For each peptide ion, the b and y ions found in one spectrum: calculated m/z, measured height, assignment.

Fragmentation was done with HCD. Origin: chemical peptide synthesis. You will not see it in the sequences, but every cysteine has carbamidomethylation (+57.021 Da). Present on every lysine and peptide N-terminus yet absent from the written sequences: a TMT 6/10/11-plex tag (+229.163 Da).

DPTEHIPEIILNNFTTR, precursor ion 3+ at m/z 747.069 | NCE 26
175.1190 15 y1
345.1971 59 b1
405.2032 999 b5^2
461.7452 485 b6^2
574.7929 73 b8^2
631.3349 73 b9^2
638.3256 29 y5
659.3617 353 y11^2
672.3402 206 b4
687.8770 59 b10^2
715.9037 29 y12^2
744.4190 29 b11^2
752.3686 103 y6
809.3991 250 b5
865.4526 132 y7
922.4832 323 b6
978.5367 118 y8
1091.6207 73 y9
1220.6633 29 y10
1317.7162 485 y11

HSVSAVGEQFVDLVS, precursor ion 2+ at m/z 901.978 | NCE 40
205.1183 40 y2
367.2291 240 b1
434.2479 370 b7^2
454.2611 280 b2
498.7692 410 b8^2
553.3296 320 b3
562.7985 260 b9^2
636.3327 110 b10^2
640.3616 430 b4
711.3987 999 b5
810.4671 819 b6
867.4886 360 b7
996.5312 450 b8
1124.5897 220 b9

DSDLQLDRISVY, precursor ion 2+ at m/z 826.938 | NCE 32
182.0812 100 y1
281.1496 80 y2
345.1971 370 b1
432.2292 80 b2
547.2561 999 b3
586.8091 460 b8^2
637.3668 789 y5
643.3511 90 b9^2
660.3402 340 b4
686.8671 480 b10^2
752.3937 90 y6
788.3987 639 b5
865.4778 80 y7
901.4828 210 b6
993.5364 190 y8
1016.5098 699 b7
1106.6205 949 y9
1221.6473 180 y10
1308.6794 569 y11

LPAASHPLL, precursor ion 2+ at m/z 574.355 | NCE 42
132.1019 10 y1
245.1860 270 y2
342.2387 230 y3
343.2543 999 b1
403.7397 140 b6^2
440.3070 40 b2
452.2661 10 b7^2
511.3441 180 b3
582.3813 390 b4
669.4133 629 b5
805.4567 10 y8
806.4722 70 b6

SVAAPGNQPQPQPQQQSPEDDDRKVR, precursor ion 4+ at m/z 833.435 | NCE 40
175.1190 90 y1
274.1874 10 y2
317.2022 90 b1
394.2768 30 y4^2
416.2707 170 b2
451.7903 40 y5^2
487.3078 549 b3
509.3038 30 y6^2
558.3448 999 b4
566.8173 20 y7^2
631.4453 60 y3
642.9992 20 y14^3
655.3976 10 b5
679.8649 20 y9^2
712.4191 130 b6
723.3809 20 y10^2
787.4102 10 y11^2
787.5464 100 y4
826.4620 170 b7
851.4395 10 y12^2
902.5733 50 y5
915.4688 10 y13^2
954.5206 130 b8
963.9952 190 y14^2
1017.6003 40 y6
1076.5509 170 y16^2
1179.6320 20 b10
1189.1066 40 y18^2

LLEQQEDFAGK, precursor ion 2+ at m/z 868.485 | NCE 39
343.2543 999 b1
376.2757 380 y1
433.2972 559 y2
456.3383 549 b2
504.3343 350 y3
585.3809 629 b3
651.4027 689 y4
713.4395 340 b4
766.4297 280 y5
841.4981 220 b5
895.4723 200 y6
970.5406 160 b6
1023.5308 140 y7
1085.5676 500 b7
1151.5895 110 y8
1232.6360 140 b8
1280.6320 100 y9
1303.6731 100 b9
1360.6946 60 b10
1393.7161 120 y10

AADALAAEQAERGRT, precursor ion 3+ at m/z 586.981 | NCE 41
120.0655 29 y1
245.1482 132 y4^2
276.1666 15 y2
301.2073 132 b1
333.1881 103 y3
345.1881 29 y6^2
372.2444 59 b2
409.2174 147 y7^2
487.2714 617 b3
489.2892 44 y4
509.2572 29 y9^2
544.7758 29 y10^2
558.3085 999 b4
601.3178 103 y11^2
636.8364 176 y12^2
671.3926 543 b5
689.3689 15 y6
694.3499 29 y13^2
713.8781 15 b12^2
729.8684 59 y14^2
742.4297 294 b6
813.4668 118 b7
817.4275 15 y7
942.5094 73 b8
946.4701 15 y8

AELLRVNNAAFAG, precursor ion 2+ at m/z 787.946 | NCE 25
147.0764 30 y2
294.1448 90 y3
301.2073 90 b1
365.1819 30 y4
430.2499 130 b2
543.3340 50 b3
570.3403 60 b8^2
605.8589 130 b9^2
641.3774 509 b10^2
656.4180 60 b4
714.9117 999 b11^2
750.4302 939 b12^2
919.4744 20 y9
1032.5585 40 y10
1145.6426 70 y11
1274.6852 30 y12
1281.7477 70 b10

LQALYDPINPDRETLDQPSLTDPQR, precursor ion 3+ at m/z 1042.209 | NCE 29
175.1190 40 y1
343.2543 60 b1
400.2303 500 y3
471.3128 50 b2
542.3500 40 b3
655.4340 60 b4
818.4974 30 b5
828.4210 50 y14^2
913.4738 20 y8
933.5243 360 b6
1041.5323 100 y9
1042.5468 999 b16^2
1096.5508 280 y19^2
1106.5760 20 b17^2
1143.6611 20 b8
1257.7041 30 b9
1327.6565 10 y23^2
1363.1978 140 b22^2
1370.6910 10 y12
1391.6858 10 y24^2
1469.7838 20 b11

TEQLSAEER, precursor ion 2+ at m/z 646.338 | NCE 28
175.1190 400 y1
304.1616 999 y2
331.2179 90 b1
460.2605 140 b2
504.2412 40 y4
588.3190 100 b3
591.2733 60 y5
701.4031 130 b4
704.3574 40 y6
788.4351 120 b5
832.4159 80 y7
859.4723 80 b6
961.4585 70 y8
988.5148 500 b7
1117.5575 160 b8

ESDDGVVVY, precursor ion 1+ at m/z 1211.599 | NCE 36
359.2128 260 b1
446.2448 100 b2
561.2718 400 b3
676.2987 899 b4
733.3202 999 b5
832.3886 759 b6
931.4570 300 b7
1030.5254 60 b8